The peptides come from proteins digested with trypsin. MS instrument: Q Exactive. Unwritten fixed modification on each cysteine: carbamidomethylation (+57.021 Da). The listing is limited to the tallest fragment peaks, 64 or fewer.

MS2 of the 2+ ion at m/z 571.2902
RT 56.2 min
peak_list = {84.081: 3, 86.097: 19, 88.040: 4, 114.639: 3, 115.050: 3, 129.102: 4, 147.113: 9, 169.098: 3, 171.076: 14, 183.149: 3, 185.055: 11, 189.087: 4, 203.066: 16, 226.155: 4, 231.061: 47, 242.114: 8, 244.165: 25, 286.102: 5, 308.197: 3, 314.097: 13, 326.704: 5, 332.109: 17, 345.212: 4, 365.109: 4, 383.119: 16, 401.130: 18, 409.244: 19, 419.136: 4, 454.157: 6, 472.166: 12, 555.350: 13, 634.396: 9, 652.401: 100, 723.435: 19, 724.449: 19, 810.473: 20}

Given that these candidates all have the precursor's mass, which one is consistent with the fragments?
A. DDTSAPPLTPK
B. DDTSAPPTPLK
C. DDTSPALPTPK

Option A. Count the b and y ions that match: 11 for A, 9 for B and 9 for C.

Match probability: 0.99
Fragment annotation:
- y1, 147.113
- y2, 244.165
- y3, 345.212
- y5, 555.350
- y6, 652.401
- y6^2, 326.704
- y7, 723.435
- y8, 810.473
- b2, 231.061
- b3, 332.109
- b4, 419.136
- y1-18, 129.102
- y2-18, 226.155
- y6-18, 634.396
- b3-18, 314.097
- b4-18, 401.130
- b5-18, 472.166
- a1, 88.040
- a2, 203.066
- internal-AP, 169.098
- internal-TS-18, 171.076
- internal-TS, 189.087
- internal-PPL, 308.197
- internal-PPLT, 409.244
- imm. K-17, 84.081
- imm. L/I, 86.097